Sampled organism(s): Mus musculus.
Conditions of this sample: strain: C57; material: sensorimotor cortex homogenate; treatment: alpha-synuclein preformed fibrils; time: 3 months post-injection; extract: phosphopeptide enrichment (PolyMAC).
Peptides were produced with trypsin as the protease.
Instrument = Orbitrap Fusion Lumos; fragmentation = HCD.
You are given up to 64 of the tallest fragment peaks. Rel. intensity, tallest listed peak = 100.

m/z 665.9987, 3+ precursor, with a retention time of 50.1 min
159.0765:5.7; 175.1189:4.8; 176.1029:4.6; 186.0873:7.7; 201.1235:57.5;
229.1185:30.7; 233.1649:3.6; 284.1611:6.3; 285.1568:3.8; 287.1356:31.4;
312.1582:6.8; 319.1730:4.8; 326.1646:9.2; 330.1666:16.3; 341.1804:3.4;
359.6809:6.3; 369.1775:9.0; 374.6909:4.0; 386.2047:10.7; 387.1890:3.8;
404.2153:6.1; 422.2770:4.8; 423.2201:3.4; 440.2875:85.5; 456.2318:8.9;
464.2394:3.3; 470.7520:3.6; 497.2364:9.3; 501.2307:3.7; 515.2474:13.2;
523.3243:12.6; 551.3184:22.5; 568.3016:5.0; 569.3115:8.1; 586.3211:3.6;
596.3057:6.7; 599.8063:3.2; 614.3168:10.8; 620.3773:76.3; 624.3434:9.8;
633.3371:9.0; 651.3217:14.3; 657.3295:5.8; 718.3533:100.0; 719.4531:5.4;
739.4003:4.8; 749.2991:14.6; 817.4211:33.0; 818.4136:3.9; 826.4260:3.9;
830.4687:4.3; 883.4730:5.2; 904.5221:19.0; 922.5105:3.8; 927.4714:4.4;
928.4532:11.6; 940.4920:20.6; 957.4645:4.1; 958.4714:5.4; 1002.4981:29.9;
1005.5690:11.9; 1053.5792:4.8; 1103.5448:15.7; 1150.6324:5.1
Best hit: (+42.01)-AS(+79.97)PSRQPPLGGSGLLHGSR [strong, 85%]; else (+42.01)-ASPS(+79.97)RQPPLGGSGLLHGSR [very weak, 15%]
Localization is not certain.
Chemical formula: C81H135N28O29P; Calculated mass: 1994.9687 Da; Error: +2.8 ppm; Share of listed intensity explained: 15%; Bond coverage: 9 of 18; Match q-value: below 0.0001; Protein match: LysM and putative peptidoglycan-binding domain-containing protein 1 (Lysmd1, Q9D0E3); Protein positions: 2-20; Species: Mus musculus; Neutral mass: 1994.974 Da; Stretches of unproven order: A1-Q6, G11-L14, G17-S18
Peak assignments, assuming the first: 175.1189 (y(1)); 319.1730 (y(3)); 456.2318 (y(4)); 569.3115 (y(5)); 285.1568 (y(5)++); 883.4730 (y(9)); 940.4920 (y(10)); 470.7520 (y(10)++); 1053.5792 (y(11)); 1150.6324 (y(12)); 624.3434 (y(13)++); 749.2991 (b(6)); 651.3217 (b(6)-H3PO4); 326.1646 (b(6)-H3PO4++); 374.6909 (b(7)-H3PO4++); 423.2201 (b(8)-H3PO4++); 633.3371 (p-H3PO4+++)